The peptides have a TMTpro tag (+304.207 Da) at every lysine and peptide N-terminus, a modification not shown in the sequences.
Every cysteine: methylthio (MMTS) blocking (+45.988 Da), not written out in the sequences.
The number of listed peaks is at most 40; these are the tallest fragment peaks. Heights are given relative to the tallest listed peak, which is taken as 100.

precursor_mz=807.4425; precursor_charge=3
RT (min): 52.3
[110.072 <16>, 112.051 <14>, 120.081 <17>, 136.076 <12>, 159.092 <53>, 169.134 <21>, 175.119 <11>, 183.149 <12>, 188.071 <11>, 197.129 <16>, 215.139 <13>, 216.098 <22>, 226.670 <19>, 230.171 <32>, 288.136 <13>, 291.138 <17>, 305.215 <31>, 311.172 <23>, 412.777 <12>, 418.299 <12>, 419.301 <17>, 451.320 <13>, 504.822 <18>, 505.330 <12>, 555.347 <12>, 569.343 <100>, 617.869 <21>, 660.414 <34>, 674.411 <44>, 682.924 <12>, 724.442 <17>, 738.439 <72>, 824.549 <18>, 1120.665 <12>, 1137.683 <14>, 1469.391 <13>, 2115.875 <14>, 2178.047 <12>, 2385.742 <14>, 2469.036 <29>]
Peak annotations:
824.549  b2
412.777  b2++
504.822  b4++
1137.683  b5
569.343  b5++
617.869  b6++
674.411  b7++
738.439  b8++
169.134  internal PV-CO
197.129  internal PV
216.098  internal NT
288.136  internal TW
311.172  internal PVN
159.092  imm W
305.215  tag ion
Candidate: SKPSEPIQPVNTWEIS
Match confidence: leaning, 80%
Precursor neutral mass: 2419.306 Da

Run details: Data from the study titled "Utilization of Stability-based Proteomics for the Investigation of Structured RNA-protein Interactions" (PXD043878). The specimen is from Homo sapiens. Sample conditions: strain: LNCaP; material: nuclear lysate. Protein cleavage by trypsin. For these measurements the instrument was Orbitrap Exploris 480 and fragmentation was done by HCD.